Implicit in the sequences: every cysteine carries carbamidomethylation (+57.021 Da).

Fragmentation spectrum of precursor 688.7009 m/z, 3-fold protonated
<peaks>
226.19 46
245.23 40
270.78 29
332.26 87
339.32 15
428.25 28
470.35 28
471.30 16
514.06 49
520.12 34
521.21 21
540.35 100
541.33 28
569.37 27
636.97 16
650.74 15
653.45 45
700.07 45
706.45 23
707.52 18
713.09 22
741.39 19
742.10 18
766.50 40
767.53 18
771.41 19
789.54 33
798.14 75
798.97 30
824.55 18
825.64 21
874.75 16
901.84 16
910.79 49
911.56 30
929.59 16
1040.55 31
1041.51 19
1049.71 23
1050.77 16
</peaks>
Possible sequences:
1) AVNGAENDPFVRPNLPQLL, 55%
Observed mass: 2063.081 Da
Identified fragments: y2 at 245.23, y4 at 470.35, b14^2+ at 741.39, b8 at 771.41, b15^2+ at 798.14, b17-H2O^2+ or b17-NH3^2+ at 901.84, b17^2+ at 910.79, y9 at 1049.71, y9 isotope at 1050.77

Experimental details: Sample origin: Homo sapiens. Sample conditions: strain: HEK293T; material: cells; treatment: tandem affinity purification with SFB-TLK1 bait; extract: streptavidin and S-protein affinity purified complexes. The peptides result from digestion with trypsin. The mass spectrometer used for acquisition was Orbitrap Fusion Lumos. Fragment masses are of low resolution, good to about 0.5 m/z.